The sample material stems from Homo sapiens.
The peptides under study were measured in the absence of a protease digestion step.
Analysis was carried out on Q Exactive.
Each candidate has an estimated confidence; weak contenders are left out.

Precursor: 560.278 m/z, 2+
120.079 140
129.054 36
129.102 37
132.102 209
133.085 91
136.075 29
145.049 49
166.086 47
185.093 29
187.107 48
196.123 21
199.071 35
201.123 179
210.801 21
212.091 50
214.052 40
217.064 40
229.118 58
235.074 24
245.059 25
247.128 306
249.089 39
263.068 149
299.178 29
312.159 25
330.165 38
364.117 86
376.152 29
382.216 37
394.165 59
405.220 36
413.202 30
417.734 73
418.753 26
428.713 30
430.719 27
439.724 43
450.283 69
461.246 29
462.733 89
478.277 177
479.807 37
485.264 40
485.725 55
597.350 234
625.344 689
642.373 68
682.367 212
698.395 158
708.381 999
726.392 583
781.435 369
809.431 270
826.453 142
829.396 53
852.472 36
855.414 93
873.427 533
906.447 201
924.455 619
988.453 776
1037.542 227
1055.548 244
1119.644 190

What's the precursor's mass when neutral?
The value is 1118.541 Da, the product of (m/z − 1.00728) and 2.

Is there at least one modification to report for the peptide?
Yes. Reportable: cyclisation to pyroglutamate on the N-terminus and oxidation on M7.

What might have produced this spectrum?
(pyro)-QPRLFTM(ox)DL
Estimated probability: 0.99

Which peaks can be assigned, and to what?
b6-H2O (708.381) | b8 (988.453) | b5 (625.344) | b8-CH4SO (924.455) | b6 (726.392) | b7 (873.427) | y2 (247.128) | b7-CH4SO (809.431) | a5 (597.350) | y1 (132.102) | b4 (478.277) | a6 (698.395) | int(M(ox)D) (263.068) | immonium F (120.079) | b7-H2O (855.414) | int(TM(ox)D) (364.117) | a4 (450.283) | y3 (394.165) | y2-H2O (229.118) | b8-H2O++ (485.725) | int(TM(ox)) (249.089) | y3-CH4SO (330.165) | y3-H2O (376.152) | b4-NH3 (461.246) | int(M(ox)D-CO) (235.074)

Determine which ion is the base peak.
m/z 708.381, ion b6-H2O, the first 6 residues (QPRLFT), charge 1+ after loss of water.

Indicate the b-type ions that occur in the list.
b4, b5, b6, b7 and b8.

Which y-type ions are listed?
y1, y2 and y3.

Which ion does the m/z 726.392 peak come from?
mz=726.392; ion=b6; description=the first 6 residues (QPRLFT), charge 1+